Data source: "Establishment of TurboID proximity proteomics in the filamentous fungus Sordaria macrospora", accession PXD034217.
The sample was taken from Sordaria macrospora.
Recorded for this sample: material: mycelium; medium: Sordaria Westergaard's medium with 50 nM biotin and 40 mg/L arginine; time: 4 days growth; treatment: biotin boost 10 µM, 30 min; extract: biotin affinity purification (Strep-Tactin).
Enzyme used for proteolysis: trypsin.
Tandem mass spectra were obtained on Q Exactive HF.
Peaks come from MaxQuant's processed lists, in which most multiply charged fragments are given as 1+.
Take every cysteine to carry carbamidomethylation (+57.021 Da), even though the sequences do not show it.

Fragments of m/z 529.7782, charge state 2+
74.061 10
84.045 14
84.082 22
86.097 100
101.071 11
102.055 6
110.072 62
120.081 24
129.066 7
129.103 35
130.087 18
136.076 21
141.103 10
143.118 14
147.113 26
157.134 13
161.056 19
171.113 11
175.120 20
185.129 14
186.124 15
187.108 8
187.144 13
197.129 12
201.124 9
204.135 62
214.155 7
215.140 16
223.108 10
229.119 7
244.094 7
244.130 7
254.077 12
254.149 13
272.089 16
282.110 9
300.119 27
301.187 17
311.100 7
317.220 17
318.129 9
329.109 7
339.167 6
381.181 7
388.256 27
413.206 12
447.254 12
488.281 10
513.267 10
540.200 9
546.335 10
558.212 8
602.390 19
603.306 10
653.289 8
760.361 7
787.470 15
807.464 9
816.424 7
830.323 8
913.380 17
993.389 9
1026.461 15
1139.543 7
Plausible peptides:
  [+27.9949]-DQGQTIAIGK (85%)
Mods: formylation on the N-terminus; Calculated mass: 1057.5404 Da; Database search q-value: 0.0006; Order not shown by the fragments: D1-Q2
Annotated peaks:
74.061 → Imm-T
84.045 → Imm-Q-NH3
84.082 → Imm-K-NH3
86.097 → Imm-L/I
101.071 → Imm-Q
129.103 → y1-H2O
130.087 → y1-NH3
147.113 → y1
186.124 → y2-H2O
187.108 → y2-NH3
204.135 → y2
244.094 → a2
254.077 → b2-H2O
272.089 → b2
311.100 → b3-H2O
317.220 → y3
329.109 → b3
388.256 → y4
558.212 → b5
602.390 → y6
653.289 → b6-H2O
787.470 → y8